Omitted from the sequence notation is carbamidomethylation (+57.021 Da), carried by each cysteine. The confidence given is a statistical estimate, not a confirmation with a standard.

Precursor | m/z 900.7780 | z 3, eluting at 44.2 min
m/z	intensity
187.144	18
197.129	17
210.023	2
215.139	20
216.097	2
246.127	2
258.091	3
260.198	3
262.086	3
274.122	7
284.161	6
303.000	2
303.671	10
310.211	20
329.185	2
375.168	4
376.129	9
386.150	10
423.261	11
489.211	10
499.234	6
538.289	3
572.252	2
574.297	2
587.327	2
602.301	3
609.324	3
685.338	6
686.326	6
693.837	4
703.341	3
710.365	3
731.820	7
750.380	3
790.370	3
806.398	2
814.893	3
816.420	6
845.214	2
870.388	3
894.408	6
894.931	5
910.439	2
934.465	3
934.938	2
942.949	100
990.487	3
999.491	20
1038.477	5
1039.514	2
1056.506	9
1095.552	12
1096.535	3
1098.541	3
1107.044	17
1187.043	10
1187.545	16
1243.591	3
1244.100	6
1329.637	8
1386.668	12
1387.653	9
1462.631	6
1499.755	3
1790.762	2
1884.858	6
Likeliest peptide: ITLCTNLPCQLGPHGGAEATADYLK - 99%
Mods: only the fixed ones
Molecular formula: C116H186N32O38S2
Bonds covered: 17 of 24
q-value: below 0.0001
Precursor neutral mass: 2699.312 Da
Order taken from the database: I1-T2, C9-Q10, P13-H14, G15-A17, E18-A19, L24-K25
Fragment annotation: a2 at 187.144, b2-H2O at 197.129, b2 at 215.139, int TN at 216.097, int LC-CO at 246.127, int PC at 258.091, y2 at 260.198, int CT at 262.086, int LC at 274.122, b3-H2O at 310.211, int TNL at 329.185, int TLC at 375.168, int CTN at 376.129, int PCQ at 386.150, y3 at 423.261, int LCTN at 489.211, int LPCQ at 499.234, y4 at 538.289, y5 at 609.324, b6-H2O at 685.338, b6-NH3 at 686.326, y14 2+ at 693.837, b6 at 703.341, y6 at 710.365, y15 2+ at 750.380, b7 at 816.420, y17 2+ at 894.408, y8 at 910.439, y18 2+ at 942.949, y19-H2O 2+ at 990.487, y19 2+ at 999.491, y20 2+ at 1056.506, y11 at 1095.552, y21-NH3 2+ at 1098.541, y21 2+ at 1107.044, y22 2+ at 1187.043, y22 2+ isotope at 1187.545, y23 2+ at 1243.591, y23 2+ isotope at 1244.100, y13 at 1329.637, y14 at 1386.668, y15 at 1499.755, y18 at 1884.858

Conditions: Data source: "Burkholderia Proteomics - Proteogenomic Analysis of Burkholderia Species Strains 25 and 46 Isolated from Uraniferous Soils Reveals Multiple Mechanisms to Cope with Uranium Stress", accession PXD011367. The sample derives from Burkholderia sp. H5.7(2011). Recorded for this sample: strain: SRS-46; genome: SAMN08567954; material: cells; treatment: untreated (no uranium); dose: 0 µM uranium; time: 1 day; medium: 4 M medium with 0.04% yeast extract. Cleaved with trypsin. Which instrument? Q Exactive.